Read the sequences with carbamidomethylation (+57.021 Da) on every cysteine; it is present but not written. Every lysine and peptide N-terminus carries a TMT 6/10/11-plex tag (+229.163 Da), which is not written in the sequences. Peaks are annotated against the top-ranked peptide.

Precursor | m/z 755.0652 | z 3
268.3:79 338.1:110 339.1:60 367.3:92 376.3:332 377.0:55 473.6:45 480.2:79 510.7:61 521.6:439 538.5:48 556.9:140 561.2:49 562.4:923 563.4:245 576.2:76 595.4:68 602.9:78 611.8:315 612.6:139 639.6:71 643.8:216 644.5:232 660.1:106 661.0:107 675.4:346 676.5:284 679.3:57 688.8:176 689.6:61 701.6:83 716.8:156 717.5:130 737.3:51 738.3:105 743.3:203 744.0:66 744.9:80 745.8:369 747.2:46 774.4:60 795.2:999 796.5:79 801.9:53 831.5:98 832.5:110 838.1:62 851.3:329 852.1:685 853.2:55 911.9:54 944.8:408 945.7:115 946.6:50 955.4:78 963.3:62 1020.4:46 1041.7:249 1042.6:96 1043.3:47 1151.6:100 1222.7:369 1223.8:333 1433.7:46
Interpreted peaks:
y1: 376.3
b8++: 510.7
y7++: 521.6
y8++: 556.9
y2: 562.4
y2 isotope: 563.4
b9++: 576.2
b10-H2O++: 602.9
b10++: 611.8
b11++: 660.1
y3: 675.4
b12++: 716.8
y4: 774.4
b14++: 795.2
y5: 831.5
b15++: 851.3
b16++ or y6: 944.8
b7: 963.3
b8: 1020.4
y7: 1041.7
y7 isotope: 1042.6
b9: 1151.6
b10: 1222.7
b10 isotope: 1223.8
Candidates, best first:
1) AGDSWGCGMAPLGVIWK - almost certain
Chemical formula: C97[13C]8H161N23[15N]2O26S2
Share of listed intensity explained: 58%
Protein match: F-box domain-containing protein (PAPYR_6112, A0ABQ8UFX7)

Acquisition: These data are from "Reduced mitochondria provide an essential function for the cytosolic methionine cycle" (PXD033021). The sample comes from Paratrimastix pyriformis. Enzyme: trypsin. Fragmentation: CID; instrument: Orbitrap Fusion. The fragment scans are low resolution (about ±0.5 m/z).